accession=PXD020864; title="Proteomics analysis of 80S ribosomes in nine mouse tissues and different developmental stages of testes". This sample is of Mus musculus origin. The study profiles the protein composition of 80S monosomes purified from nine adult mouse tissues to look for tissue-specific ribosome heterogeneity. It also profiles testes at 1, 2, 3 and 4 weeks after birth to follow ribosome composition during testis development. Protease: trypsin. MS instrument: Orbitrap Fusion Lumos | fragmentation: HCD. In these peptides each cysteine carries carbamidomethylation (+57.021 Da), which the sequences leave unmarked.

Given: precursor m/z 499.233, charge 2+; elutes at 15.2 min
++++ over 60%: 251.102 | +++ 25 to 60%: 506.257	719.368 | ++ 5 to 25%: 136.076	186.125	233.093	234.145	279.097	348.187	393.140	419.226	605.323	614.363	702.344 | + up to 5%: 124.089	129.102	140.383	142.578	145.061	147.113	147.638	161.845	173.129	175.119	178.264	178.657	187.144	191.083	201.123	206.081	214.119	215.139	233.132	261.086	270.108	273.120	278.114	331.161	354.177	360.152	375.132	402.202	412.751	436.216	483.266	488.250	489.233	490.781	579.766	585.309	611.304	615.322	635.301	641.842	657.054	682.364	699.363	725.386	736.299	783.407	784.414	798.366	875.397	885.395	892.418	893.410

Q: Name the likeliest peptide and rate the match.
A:
1. DYNVSANSK (near certain)

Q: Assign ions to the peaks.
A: 251.102 (a2), 506.257 (y5), 719.368 (y7), 605.323 (y6), 279.097 (b2), 136.076 (immonium Y), 702.344 (y7-NH3), 393.140 (b3), 419.226 (y4), 348.187 (y3), 234.145 (y2), 186.125 (NV-CO internal), 129.102 (y1-H2O), 489.233 (y5-NH3), 147.113 (y1), 214.119 (NV internal), 331.161 (y3-NH3), 278.114 (YN internal), 375.132 (b3-H2O), 488.250 (y5-H2O), 273.120 (SAN internal), 261.086 (b2-H2O), 360.152 (SANS internal), 402.202 (y4-NH3)